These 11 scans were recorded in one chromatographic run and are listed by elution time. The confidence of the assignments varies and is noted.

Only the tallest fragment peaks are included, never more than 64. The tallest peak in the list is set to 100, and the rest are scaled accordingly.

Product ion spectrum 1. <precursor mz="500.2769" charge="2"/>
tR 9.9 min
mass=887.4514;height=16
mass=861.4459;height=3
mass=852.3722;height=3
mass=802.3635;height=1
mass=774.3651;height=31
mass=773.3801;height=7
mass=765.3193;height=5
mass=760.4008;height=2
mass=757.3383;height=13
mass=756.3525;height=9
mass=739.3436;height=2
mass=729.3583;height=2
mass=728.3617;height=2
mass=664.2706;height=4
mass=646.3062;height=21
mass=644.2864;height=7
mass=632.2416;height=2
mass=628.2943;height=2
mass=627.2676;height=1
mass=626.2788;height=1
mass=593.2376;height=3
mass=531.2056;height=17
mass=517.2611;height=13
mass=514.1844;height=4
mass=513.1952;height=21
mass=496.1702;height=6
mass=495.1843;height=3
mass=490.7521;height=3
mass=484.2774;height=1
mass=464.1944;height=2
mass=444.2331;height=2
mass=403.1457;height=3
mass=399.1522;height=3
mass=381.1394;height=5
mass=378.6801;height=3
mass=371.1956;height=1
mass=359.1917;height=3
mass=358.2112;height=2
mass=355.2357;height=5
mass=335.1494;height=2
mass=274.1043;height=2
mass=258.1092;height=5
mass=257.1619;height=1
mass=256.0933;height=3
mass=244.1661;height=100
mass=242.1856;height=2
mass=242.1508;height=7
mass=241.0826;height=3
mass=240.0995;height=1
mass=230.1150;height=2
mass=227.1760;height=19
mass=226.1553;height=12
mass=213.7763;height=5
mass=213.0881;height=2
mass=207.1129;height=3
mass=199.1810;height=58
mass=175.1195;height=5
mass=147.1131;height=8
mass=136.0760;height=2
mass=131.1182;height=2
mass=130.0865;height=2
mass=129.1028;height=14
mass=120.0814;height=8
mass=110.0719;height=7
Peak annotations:
ion	m/z
y1-H2O	129.1028
y1-NH3	130.0865
y1	147.1131
a2	199.1810
y2-H2O	226.1553
b2	227.1760
y2	244.1661
y3	358.2112
y7-NH3^2	378.6801
y7-NH3	756.3525
y7	773.3801
Top hit: LLESAQNPK
Match confidence: 95%
Order not fixed by the main ion series: E3-Q6

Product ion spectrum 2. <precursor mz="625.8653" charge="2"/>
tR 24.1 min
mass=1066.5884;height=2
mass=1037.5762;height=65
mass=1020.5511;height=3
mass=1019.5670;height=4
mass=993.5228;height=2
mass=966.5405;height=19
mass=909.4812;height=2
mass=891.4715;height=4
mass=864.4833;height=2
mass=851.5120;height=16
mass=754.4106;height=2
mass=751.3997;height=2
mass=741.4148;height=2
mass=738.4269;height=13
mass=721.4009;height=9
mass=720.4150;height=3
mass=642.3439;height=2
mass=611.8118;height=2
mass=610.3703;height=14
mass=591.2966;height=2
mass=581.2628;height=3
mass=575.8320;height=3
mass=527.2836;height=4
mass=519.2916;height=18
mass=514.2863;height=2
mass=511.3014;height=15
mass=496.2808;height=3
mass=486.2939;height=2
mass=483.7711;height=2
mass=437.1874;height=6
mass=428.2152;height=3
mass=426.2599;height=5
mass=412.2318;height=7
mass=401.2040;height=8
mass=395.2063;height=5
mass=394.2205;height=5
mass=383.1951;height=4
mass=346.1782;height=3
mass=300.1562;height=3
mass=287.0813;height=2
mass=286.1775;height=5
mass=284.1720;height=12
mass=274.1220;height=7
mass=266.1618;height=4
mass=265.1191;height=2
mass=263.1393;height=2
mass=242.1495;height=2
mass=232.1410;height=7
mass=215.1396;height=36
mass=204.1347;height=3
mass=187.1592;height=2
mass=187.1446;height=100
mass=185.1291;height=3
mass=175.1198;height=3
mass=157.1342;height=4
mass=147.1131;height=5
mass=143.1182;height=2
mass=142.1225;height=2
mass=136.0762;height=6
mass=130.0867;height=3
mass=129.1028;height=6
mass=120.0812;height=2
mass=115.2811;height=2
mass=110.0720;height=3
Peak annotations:
ion	m/z
immonium H	110.0720
y1-H2O	129.1028
y1-NH3	130.0867
y1	147.1131
a2	157.1342
b2	185.1291
y9	1066.5884
Top hit: AIAQQLQHTLK
Match confidence: 45%
Likely co-fragmented peptide: TIADLQVVQHK (2+, m/z 626.36): b2 215.1396, y2 284.1720, b3 286.1775, b4 401.2040, y3 412.2318, y4 511.3014, b5 514.2863, y5 610.3703, b6 642.3439, y6 738.4269, b7 741.4148, y7 851.5120, y8 966.5405, y9 1037.5762

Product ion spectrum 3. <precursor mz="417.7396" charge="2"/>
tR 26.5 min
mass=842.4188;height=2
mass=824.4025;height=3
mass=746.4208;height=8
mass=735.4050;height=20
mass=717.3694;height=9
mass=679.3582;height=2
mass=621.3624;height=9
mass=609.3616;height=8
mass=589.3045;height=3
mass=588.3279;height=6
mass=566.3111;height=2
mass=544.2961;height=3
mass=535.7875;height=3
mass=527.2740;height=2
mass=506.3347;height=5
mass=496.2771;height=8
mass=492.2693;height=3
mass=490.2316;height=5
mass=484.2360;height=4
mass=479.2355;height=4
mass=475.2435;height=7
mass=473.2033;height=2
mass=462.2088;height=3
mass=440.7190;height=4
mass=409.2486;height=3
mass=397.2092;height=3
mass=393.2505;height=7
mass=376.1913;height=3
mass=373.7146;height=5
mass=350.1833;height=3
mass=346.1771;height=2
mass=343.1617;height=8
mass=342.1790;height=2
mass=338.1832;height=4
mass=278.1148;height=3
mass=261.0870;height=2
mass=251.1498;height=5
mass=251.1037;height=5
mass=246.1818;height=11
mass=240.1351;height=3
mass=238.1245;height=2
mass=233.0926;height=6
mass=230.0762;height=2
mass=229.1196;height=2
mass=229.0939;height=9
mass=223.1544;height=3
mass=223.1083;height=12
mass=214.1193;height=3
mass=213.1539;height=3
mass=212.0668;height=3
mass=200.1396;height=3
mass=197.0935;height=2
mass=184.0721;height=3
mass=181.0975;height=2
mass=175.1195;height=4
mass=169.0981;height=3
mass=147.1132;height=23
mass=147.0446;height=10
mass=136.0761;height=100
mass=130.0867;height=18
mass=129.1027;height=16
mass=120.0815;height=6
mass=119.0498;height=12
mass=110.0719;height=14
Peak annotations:
ion	m/z
immonium F	120.0815
y1-H2O	129.1027
y1-NH3	130.0867
y1	147.1132
b2-NH3	197.0935
b2	214.1193
y2	246.1818
internal NDL	343.1617
y3	393.2505
internal NDLF	490.2316
y4	506.3347
b5	589.3045
y5	621.3624
y6	735.4050
Top hit: VNDLFVK
Match confidence: 99%
Order not fixed by the main ion series: none

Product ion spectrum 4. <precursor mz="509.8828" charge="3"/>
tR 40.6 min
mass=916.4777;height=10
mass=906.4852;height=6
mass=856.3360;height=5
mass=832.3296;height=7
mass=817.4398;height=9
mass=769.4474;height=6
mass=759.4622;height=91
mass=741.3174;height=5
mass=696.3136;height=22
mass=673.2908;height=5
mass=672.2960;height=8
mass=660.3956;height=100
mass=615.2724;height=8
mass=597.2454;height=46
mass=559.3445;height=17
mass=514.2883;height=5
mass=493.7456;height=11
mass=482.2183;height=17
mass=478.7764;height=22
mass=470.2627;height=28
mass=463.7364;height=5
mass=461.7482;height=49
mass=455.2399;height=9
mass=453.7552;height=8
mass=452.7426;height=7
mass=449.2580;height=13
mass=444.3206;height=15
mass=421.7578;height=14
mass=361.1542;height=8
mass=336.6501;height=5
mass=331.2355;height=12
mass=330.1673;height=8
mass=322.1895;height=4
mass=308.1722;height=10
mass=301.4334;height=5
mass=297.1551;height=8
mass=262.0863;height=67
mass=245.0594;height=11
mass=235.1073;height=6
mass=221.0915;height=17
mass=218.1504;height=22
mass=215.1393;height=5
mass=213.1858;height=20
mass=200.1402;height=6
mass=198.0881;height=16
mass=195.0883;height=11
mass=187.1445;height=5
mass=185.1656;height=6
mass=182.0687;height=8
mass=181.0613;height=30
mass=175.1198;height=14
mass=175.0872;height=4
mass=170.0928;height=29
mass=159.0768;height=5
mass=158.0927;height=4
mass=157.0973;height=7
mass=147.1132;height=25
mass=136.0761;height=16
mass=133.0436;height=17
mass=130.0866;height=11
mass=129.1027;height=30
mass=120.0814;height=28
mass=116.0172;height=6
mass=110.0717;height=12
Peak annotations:
ion	m/z
immonium H	110.0717
immonium F	120.0814
immonium C(cam)	133.0436
y1-NH3	158.0927
y1	175.1198
b2	195.0883
b3	308.1722
y2	322.1895
b6^2	336.6501
b4	455.2399
y3	482.2183
y4	597.2454
b5	615.2724
b6	672.2960
y5	696.3136
b7	832.3296
Top hit: GHIFC(cam)GC(cam)VDC(cam)FR
Match confidence: 99%
Order not fixed by the main ion series: G1-H2
Likely co-fragmented peptide: NM(ox)VTDLLAK (2+, m/z 510.77): y1 147.1132, y2 218.1504, b2 262.0863, y3 331.2355, b3 361.1542, y4 444.3206, y5 559.3445, y6 660.3956, y7 759.4622

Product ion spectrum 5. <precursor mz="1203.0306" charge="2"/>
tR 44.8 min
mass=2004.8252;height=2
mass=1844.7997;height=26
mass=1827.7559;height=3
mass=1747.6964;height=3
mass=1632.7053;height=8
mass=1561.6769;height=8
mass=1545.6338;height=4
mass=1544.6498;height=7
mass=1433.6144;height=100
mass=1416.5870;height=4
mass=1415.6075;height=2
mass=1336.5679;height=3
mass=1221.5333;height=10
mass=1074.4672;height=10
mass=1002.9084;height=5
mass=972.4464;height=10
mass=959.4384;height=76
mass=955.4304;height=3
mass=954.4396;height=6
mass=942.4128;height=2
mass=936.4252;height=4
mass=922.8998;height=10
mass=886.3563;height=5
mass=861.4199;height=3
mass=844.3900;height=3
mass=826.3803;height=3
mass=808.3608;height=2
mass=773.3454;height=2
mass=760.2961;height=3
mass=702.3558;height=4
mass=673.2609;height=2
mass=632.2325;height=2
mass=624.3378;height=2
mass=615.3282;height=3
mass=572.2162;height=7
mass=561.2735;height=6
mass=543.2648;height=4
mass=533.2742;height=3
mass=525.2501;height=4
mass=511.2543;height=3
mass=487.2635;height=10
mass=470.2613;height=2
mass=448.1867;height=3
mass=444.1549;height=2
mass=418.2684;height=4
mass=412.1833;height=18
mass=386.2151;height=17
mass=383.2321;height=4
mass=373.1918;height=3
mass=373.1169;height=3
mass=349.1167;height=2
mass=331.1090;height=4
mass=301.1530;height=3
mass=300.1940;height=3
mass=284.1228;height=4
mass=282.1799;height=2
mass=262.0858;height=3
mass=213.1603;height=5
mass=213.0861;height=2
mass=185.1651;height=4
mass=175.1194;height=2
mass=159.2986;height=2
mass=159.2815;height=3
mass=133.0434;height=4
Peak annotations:
ion	m/z
immonium C(cam)	133.0434
y1	175.1194
a2	185.1651
internal PD	213.0861
b2	213.1603
internal TC(cam)	262.0858
b3-H2O	282.1799
internal PDA	284.1228
b3	300.1940
internal STC(cam)-H2O	331.1090
internal STC(cam)	349.1167
internal C(cam)PD	373.1169
b4-H2O	383.2321
y3	386.2151
internal PDAQ	412.1833
internal C(cam)PDA	444.1549
y4	487.2635
a5	533.2742
b5-H2O	543.2648
b5	561.2735
y5	615.3282
y6	702.3558
b7	773.3454
b8-H2O	826.3803
b8	844.3900
y16^2	922.8998
y8-NH3	942.4128
b9-H2O	954.4396
b9-NH3	955.4304
y8	959.4384
b9	972.4464
y17^2	1002.9084
y9	1074.4672
y10	1221.5333
y11	1336.5679
y12-H2O	1415.6075
y12-NH3	1416.5870
y12	1433.6144
y13-NH3	1544.6498
y13	1561.6769
y14	1632.7053
y16-NH3	1827.7559
y16	1844.7997
y17	2004.8252
Top hit: VLSTC(cam)PDAQPDFDPC(cam)SQTPNR
Match confidence: 99%
Order not fixed by the main ion series: V1-L2, P6-D7, P14-C15, P19-N20

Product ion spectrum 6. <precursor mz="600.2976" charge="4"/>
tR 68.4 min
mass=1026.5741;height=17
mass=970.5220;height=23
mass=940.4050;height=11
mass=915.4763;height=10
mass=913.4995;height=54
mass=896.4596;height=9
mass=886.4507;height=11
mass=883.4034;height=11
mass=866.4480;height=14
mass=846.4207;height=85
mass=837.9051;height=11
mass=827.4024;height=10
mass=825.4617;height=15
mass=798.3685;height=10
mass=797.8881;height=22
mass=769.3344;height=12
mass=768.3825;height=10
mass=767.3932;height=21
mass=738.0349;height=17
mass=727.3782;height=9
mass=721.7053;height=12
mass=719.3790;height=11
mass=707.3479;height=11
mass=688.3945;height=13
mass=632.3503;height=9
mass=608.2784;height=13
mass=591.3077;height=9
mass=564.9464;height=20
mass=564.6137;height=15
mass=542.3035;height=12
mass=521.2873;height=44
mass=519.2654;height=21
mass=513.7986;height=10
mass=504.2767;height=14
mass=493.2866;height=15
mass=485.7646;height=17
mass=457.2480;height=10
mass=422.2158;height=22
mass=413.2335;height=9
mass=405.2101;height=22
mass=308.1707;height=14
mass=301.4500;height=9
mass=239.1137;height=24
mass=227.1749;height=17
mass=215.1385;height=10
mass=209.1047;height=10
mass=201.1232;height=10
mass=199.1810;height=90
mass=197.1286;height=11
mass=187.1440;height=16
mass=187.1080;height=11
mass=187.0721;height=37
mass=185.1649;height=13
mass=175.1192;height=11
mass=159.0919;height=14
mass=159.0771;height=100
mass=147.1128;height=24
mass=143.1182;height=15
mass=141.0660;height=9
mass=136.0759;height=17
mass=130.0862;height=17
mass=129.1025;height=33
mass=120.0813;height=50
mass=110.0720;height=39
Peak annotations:
ion	m/z
immonium H	110.0720
y1-H2O	129.1025
y1-NH3	130.0862
y1	147.1128
a2	159.0771
immonium W	159.0919
b2	187.0721
internal VAH	308.1707
y4	405.2101
y8^2	413.2335
y5	504.2767
y15^3	564.6137
y15^3 M+1	564.9464
b7	608.2784
y7	688.3945
b8	707.3479
y21^3	738.0349
y14^2	797.8881
y8	825.4617
y15-NH3^2	837.9051
y15^2	846.4207
Top hit: DAGGVAHVPPGWDQWHALVGNSK
Match confidence: 90%
Order not fixed by the main ion series: D1-A2, G3-H7, P10-W15, A17-L18, G20-S22

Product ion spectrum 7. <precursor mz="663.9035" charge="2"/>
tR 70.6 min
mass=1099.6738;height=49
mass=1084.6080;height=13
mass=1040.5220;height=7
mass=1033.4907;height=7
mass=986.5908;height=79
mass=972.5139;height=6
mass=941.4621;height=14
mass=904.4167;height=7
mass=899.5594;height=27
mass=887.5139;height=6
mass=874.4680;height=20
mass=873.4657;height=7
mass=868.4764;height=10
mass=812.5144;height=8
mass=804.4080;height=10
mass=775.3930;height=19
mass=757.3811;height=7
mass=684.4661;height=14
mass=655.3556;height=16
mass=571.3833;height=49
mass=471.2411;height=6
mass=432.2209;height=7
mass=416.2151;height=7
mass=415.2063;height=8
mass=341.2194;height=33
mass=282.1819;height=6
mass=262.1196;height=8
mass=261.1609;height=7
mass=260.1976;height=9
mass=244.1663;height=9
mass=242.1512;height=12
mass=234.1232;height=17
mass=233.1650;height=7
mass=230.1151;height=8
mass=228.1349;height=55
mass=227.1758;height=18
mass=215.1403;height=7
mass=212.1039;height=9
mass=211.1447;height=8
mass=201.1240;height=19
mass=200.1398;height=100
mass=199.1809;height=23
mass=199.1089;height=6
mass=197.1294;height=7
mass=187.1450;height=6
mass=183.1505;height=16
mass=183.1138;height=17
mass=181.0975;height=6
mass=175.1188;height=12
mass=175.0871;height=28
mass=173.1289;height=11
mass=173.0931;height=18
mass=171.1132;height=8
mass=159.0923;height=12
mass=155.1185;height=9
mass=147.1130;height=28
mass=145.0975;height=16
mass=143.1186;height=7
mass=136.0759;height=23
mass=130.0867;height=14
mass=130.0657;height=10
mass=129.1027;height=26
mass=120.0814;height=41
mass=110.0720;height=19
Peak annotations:
ion	m/z
y1-H2O	129.1027
y1-NH3	130.0867
y1	147.1130
internal PT-CO	171.1132
internal LS-CO	173.1289
internal PT-H2O	181.0975
internal LS-H2O	183.1138
internal LP-CO	183.1505
internal TL-CO	187.1450
internal TL-H2O	197.1294
internal PT	199.1089
internal LL-CO	199.1809
a2	200.1398
internal LS	201.1240
internal LP	211.1447
internal TL	215.1403
internal LL	227.1758
b2	228.1349
internal QL	242.1512
y2	260.1976
b3	341.2194
internal LSSQ	416.2151
y5	571.3833
y6	684.4661
y8	899.5594
y9	986.5908
y10	1099.6738
Top hit: NLLSSQLPTLIK
Match confidence: 99%
Order not fixed by the main ion series: N1-L2, S5-Q6, P8-L10

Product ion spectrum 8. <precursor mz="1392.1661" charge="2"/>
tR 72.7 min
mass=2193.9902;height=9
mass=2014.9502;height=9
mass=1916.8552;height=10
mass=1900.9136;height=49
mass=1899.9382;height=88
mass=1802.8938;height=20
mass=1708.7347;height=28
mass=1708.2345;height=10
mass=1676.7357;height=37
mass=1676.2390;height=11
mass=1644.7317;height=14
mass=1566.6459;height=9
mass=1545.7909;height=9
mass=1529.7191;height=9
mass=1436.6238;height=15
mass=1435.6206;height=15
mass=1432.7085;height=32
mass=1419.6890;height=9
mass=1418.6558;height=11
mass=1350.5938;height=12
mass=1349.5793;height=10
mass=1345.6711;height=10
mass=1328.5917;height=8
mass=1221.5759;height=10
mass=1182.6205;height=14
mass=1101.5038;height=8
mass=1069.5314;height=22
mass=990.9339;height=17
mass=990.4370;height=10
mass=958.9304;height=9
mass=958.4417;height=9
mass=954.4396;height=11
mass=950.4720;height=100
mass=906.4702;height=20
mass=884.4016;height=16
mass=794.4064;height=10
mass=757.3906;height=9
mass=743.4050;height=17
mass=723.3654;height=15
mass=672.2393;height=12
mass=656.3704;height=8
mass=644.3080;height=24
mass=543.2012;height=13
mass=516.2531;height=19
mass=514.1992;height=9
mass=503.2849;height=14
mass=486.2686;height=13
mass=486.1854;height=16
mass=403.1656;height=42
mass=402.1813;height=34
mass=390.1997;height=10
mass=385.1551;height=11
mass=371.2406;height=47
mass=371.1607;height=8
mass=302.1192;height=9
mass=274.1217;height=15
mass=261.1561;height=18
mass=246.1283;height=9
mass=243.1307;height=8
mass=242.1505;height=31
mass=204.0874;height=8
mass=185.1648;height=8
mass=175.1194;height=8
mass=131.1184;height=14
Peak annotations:
ion	m/z
y1	175.1194
a2	185.1648
y3	371.2406
internal PSADD	486.1854
y4	486.2686
y6	656.3704
y7	743.4050
b9	884.4016
y8	906.4702
y16^2	950.4720
y9	1069.5314
y10	1182.6205
y22^2	1221.5759
y11	1345.6711
y12	1432.7085
y13	1545.7909
y15	1802.8938
y16	1899.9382
y17	2014.9502
Top hit: VIEGPSADDPPC(cam)ISYLYYSAVDPVR
Match confidence: 99%
Order not fixed by the main ion series: V1-E3, G4-D8, P11-C12, A20-V21, P23-V24
Likely co-fragmented peptide: LQC(cam)LEIPILSDRDC(cam)NNSYPGM(ox)ITDTM(ox)FC(cam)AGYLEGGK (3+, m/z 1390.96): b2 242.1505, y3 261.1561, y4 390.1997, b3 402.1813, y5 503.2849, b5 644.3080, y7 723.3654, b6 757.3906, y8 794.4064, y9 954.4396, y10 1101.5038

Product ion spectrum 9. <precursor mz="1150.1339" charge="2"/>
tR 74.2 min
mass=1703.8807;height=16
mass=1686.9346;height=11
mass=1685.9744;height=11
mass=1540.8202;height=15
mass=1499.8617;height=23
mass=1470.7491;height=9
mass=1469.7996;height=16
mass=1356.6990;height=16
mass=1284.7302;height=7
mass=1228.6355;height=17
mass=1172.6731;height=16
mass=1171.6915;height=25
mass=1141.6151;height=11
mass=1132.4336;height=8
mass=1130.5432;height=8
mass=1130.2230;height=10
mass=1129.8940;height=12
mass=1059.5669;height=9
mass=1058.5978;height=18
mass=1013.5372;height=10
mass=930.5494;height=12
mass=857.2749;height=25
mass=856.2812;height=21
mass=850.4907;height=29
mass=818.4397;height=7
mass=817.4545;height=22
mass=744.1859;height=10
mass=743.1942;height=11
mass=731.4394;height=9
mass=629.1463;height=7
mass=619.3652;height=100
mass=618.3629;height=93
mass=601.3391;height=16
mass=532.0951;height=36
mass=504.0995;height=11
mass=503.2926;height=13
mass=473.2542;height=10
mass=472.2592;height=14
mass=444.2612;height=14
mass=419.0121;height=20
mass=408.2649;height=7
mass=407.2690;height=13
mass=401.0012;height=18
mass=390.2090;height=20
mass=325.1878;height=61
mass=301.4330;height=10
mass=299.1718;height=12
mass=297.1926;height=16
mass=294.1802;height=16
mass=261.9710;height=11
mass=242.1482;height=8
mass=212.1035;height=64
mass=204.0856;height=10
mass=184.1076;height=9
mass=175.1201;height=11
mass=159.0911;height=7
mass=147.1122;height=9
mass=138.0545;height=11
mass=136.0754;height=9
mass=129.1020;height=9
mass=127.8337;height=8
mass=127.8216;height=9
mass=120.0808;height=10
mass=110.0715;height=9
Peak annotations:
ion	m/z
immonium H	110.0715
immonium Y	136.0754
y1	175.1201
y4	390.2090
b4-H2O	408.2649
y5	503.2926
y8	850.4907
y9	1013.5372
y10	1141.6151
y11	1228.6355
y12	1356.6990
y13	1469.7996
y14	1540.8202
y15	1703.8807
Top hit: ALLQGLYALQSQYPHLLSGAR
Match confidence: 99%
Order not fixed by the main ion series: A1-L6, P14-L16, S18-A20

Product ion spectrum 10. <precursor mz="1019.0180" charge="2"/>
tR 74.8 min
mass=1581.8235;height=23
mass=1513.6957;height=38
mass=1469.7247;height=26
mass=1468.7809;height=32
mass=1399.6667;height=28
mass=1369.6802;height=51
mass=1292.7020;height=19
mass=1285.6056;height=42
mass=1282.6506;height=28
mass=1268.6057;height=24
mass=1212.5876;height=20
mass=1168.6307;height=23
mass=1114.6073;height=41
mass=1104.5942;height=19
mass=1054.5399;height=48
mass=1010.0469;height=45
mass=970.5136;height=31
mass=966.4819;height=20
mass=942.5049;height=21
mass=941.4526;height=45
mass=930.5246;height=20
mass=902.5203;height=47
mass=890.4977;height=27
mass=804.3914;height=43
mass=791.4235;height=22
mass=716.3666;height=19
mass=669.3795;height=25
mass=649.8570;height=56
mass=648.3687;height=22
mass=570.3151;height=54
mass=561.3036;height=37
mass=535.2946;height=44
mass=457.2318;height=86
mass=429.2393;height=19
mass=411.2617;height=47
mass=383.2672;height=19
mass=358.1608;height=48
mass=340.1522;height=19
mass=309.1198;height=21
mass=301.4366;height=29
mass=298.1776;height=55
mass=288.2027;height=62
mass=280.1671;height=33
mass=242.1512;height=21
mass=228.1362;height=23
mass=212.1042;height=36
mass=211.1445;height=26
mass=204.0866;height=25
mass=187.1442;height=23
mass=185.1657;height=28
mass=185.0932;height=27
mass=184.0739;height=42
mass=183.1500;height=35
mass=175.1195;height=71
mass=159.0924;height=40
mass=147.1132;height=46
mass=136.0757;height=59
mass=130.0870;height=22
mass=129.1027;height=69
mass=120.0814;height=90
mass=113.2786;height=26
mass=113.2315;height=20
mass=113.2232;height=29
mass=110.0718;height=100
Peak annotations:
ion	m/z
immonium H	110.0718
immonium F	120.0814
y1-H2O	129.1027
y1-NH3	130.0870
immonium Y	136.0757
y1	147.1132
a2	183.1500
b2	211.1445
b3-H2O	280.1671
b3	298.1776
a4	383.2672
b4	411.2617
y10	1268.6057
y12	1513.6957
Top hit: LPSLINMNNDFAFHLYK
Match confidence: 90%
Order not fixed by the main ion series: L1-P2, N6-M7, N8-Y16

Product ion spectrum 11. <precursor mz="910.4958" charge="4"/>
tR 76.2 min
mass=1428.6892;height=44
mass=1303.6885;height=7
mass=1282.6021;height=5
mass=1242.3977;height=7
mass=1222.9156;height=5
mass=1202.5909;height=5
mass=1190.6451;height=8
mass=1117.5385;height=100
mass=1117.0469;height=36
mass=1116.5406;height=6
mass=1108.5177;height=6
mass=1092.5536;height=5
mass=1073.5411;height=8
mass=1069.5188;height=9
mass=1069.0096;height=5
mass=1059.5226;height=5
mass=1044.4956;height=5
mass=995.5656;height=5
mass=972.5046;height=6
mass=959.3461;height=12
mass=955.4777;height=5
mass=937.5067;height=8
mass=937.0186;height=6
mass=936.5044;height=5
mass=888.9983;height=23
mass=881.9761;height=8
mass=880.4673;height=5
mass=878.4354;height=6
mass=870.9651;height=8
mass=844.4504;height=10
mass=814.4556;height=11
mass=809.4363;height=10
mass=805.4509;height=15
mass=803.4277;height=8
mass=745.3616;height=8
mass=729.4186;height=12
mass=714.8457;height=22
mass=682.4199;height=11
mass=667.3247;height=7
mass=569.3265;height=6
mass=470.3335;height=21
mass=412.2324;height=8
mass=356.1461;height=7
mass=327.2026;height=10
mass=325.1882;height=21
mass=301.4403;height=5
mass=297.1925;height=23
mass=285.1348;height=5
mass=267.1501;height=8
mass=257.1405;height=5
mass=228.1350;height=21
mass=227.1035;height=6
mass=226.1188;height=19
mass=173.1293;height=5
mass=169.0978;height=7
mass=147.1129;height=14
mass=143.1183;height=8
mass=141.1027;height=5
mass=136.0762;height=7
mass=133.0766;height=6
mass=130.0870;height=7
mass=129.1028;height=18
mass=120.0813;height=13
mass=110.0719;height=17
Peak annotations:
ion	m/z
y1-H2O	129.1028
y1-NH3	130.0870
immonium Y	136.0762
y1	147.1129
b2	228.1350
b3	327.2026
internal PEE	356.1461
y4	470.3335
b5	569.3265
b6	682.4199
y13^2	714.8457
y7	729.4186
b14-H2O^2	805.4509
b14^2	814.4556
y8	844.4504
b15-H2O^2	870.9651
b16^2	936.5044
y9-NH3	955.4777
y9	972.5046
y10	1073.5411
y11	1202.5909
y13	1428.6892
Top hit: VQVLELPYVKEELSMLILLPEETQDGSDPLLK
Match confidence: 90%
Order not fixed by the main ion series: V1-Q2, L4-E5, P7-S14, M15-L16, P20-E21, G26-D28, P29-L31

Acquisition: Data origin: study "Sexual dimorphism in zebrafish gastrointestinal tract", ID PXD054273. In terms of species, the sample is from Danio rerio. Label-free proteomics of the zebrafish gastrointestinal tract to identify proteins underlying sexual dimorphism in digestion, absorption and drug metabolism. Sample details: material: gastrointestinal tract. Digestion protease: trypsin. For these measurements the instrument was Q Exactive HF and fragmentation was done by HCD.